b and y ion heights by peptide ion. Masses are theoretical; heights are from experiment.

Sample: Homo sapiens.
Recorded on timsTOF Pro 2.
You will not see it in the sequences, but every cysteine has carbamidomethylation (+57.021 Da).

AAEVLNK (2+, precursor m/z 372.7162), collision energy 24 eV
* 261.156 -> 0.11 [y2]
* 272.124 -> 0.06 [b3]
* 371.193 -> 0.05 [b4]
* 374.240 -> 0.25 [y3]
* 473.308 -> 0.23 [y4]
* 602.351 -> 1.00 [y5]
* 673.388 -> 0.33 [y6]

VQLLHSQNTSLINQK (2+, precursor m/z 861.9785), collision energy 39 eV
* 454.302 -> 1.00 [b4]
* 502.298 -> 0.62 [y4]
* 591.361 -> 0.83 [b5]
* 1221.659 -> 0.49 [b11]
* 1269.655 -> 0.77 [y11]

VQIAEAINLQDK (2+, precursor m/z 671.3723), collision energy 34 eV
* 228.134 -> 0.43 [b2]
* 341.218 -> 0.37 [b3]
* 390.198 -> 0.42 [y3]
* 412.255 -> 0.30 [b4]
* 503.282 -> 0.33 [y4]
* 541.298 -> 0.14 [b5]
* 612.335 -> 0.15 [b6]
* 617.325 -> 0.47 [y5]
* 725.419 -> 0.23 [b7]
* 730.409 -> 0.29 [y6]
* 801.446 -> 0.84 [y7]
* 930.489 -> 0.57 [y8]
* 1001.526 -> 1.00 [y9]
* 1114.610 -> 0.50 [y10]
* 1242.669 -> 0.22 [y11]

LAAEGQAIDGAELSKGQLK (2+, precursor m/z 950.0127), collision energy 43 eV
* 385.208 -> 0.65 [b4]
* 388.255 -> 0.80 [y3]
* 570.288 -> 0.99 [b6]
* 573.372 -> 0.73 [y5]
* 641.325 -> 0.97 [b7]
* 660.404 -> 0.65 [y6]
* 754.409 -> 0.58 [b8]
* 773.488 -> 0.57 [y7]
* 869.436 -> 0.13 [b9]
* 902.531 -> 0.66 [y8]
* 1030.589 -> 1.00 [y10]
* 1145.616 -> 0.78 [y11]
* 1258.700 -> 0.37 [y12]
* 1514.817 -> 0.27 [y15]

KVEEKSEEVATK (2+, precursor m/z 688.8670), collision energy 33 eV
* 248.160 -> 0.67 [y2]
* 319.198 -> 1.00 [y3]
* 418.266 -> 0.54 [y4]
* 486.256 -> 0.39 [b4]
* 547.309 -> 0.52 [y5]
* 614.351 -> 0.36 [b5]
* 701.383 -> 0.42 [b6]
* 763.383 -> 0.60 [y7]
* 891.478 -> 0.41 [y8]
* 959.468 -> 0.21 [b8]
* 1020.521 -> 0.24 [y9]
* 1058.536 -> 0.53 [b9]
* 1129.573 -> 0.10 [b10]
* 1149.563 -> 0.68 [y10]
* 1230.621 -> 0.45 [b11]
* 1248.632 -> 0.10 [y11]

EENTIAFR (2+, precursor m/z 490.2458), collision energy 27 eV
* 322.187 -> 1.00 [y2]
* 393.224 -> 0.77 [y3]
* 506.309 -> 0.67 [y4]
* 607.356 -> 0.14 [y5]
* 721.399 -> 0.72 [y6]
* 850.442 -> 0.48 [y7]

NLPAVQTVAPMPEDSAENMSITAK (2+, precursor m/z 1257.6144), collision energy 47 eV
* 319.198 -> 1.00 [y3]
* 396.224 -> 0.35 [b4]
* 495.293 -> 0.45 [b5]
* 519.314 -> 0.46 [y5]
* 623.351 -> 0.80 [b6]
* 724.399 -> 0.52 [b7]
* 764.397 -> 0.08 [y7]
* 823.467 -> 0.48 [b8]
* 894.504 -> 0.37 [b9]
* 991.557 -> 0.21 [b10]
* 1051.509 -> 0.24 [y10]
* 1122.598 -> 0.09 [b11]
* 1166.536 -> 0.51 [y11]
* 1348.693 -> 0.33 [b13]
* 1392.631 -> 0.19 [y13]
* 1620.724 -> 0.31 [y15]
* 1691.761 -> 0.30 [y16]

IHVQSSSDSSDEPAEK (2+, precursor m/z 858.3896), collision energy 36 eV
* 251.150 -> 0.40 [b2]
* 350.219 -> 0.84 [b3]
* 478.277 -> 0.72 [b4]
* 573.288 -> 0.79 [y5]
* 688.315 -> 1.00 [y6]
* 1272.534 -> 0.19 [b12]
* 1366.560 -> 0.41 [y13]
* 1369.587 -> 0.53 [b13]
* 1465.629 -> 0.17 [y14]

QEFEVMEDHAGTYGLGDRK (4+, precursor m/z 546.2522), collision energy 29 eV
* 258.108 -> 0.06 [b2]
* 303.214 -> 0.01 [y2]
* 323.188 -> 0.08 [y6++]
* 404.719 -> 0.06 [y7++]
* 418.241 -> 0.13 [y3]
* 455.243 -> 0.17 [y8++]
* 475.262 -> 1.00 [y4]
* 483.754 -> 0.10 [y9++]
* 519.272 -> 0.09 [y10++]
* 534.219 -> 0.08 [b4]
* 587.802 -> 0.21 [y11++]
* 588.346 -> 0.18 [y5]
* 608.751 -> 0.06 [b10++]
* 633.288 -> 0.05 [b5]
* 637.261 -> 0.12 [b11++]
* 645.315 -> 0.14 [y12++]
* 645.368 -> 0.43 [y6]
* 709.837 -> 0.22 [y13++]
* 769.317 -> 0.09 [b13++]
* 775.357 -> 0.16 [y14++]
* 797.828 -> 0.06 [b14++]
* 808.431 -> 0.11 [y7]
* 824.891 -> 0.08 [y15++]
* 889.412 -> 0.06 [y16++]
* 909.479 -> 0.01 [y8]
* 962.947 -> 0.11 [y17++]
* 966.500 -> 0.12 [y9]
* 1037.537 -> 0.11 [y10]
* 1174.596 -> 0.01 [y11]

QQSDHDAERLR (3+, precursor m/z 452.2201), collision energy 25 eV
* 257.124 -> 0.25 [b2]
* 288.203 -> 0.08 [y2]
* 322.696 -> 0.71 [y5++]
* 380.209 -> 0.25 [y6++]
* 444.304 -> 0.15 [y3]
* 448.738 -> 0.75 [y7++]
* 506.252 -> 0.27 [y8++]
* 549.768 -> 1.00 [y9++]
* 590.771 -> 0.23 [b10++]
* 613.797 -> 0.23 [y10++]
* 644.384 -> 0.18 [y5]
* 711.269 -> 0.23 [b6]
* 759.411 -> 0.07 [y6]
* 1011.497 -> 0.17 [y8]

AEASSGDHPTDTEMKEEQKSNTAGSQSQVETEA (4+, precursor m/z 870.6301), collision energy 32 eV
* 272.124 -> 0.43 [b3]
* 320.145 -> 0.60 [y3]
* 449.188 -> 0.14 [y4]
* 548.256 -> 0.82 [y5]
* 585.239 -> 0.55 [b12++]
* 763.347 -> 0.30 [y7]
* 843.849 -> 1.00 [b16++]
* 972.400 -> 0.10 [b18++]
* 978.437 -> 0.66 [y9]